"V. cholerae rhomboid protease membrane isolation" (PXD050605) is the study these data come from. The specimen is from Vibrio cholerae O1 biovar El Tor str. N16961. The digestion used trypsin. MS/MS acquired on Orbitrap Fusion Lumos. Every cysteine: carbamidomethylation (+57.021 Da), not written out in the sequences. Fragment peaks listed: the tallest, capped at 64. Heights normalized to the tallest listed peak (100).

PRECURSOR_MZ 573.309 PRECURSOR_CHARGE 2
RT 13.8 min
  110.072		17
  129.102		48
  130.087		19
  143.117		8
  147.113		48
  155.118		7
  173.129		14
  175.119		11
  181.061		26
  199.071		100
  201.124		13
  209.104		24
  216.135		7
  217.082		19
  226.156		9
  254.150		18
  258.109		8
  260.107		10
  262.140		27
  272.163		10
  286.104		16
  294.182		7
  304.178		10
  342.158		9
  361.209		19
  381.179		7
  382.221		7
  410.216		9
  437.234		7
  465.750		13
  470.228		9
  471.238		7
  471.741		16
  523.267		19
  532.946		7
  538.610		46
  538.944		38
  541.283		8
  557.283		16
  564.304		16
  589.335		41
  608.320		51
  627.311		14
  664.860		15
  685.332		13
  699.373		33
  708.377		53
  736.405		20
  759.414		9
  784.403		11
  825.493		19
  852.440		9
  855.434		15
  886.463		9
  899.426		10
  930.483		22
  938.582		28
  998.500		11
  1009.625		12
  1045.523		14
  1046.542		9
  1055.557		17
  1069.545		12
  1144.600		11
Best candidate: SKGHFPPTFK
Match probability: 99%
Chemical formula: C55H80N14O13
Monoisotopic mass: 1144.6029 Da
Explained intensity: 27%
Cleavages seen: 6 of 9
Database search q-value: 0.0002
Precursor neutral mass: 1144.603 Da
Stretches of unproven order: S1-K2, P6-T8
Labelled peaks: 110.072: immonium H | 129.102: y1-18 | 130.087: y1-17 | 147.113: y1 | 216.135: b2 | 294.182: y2 | 342.158: GHF internal | 382.221: a4 | 410.216: b4 | 437.234: y7^2 | 465.750: y8^2 | 557.283: b5 | 564.304: precursor-18^2 | 589.335: y5 | 736.405: y6 | 852.440: b8 | 930.483: y8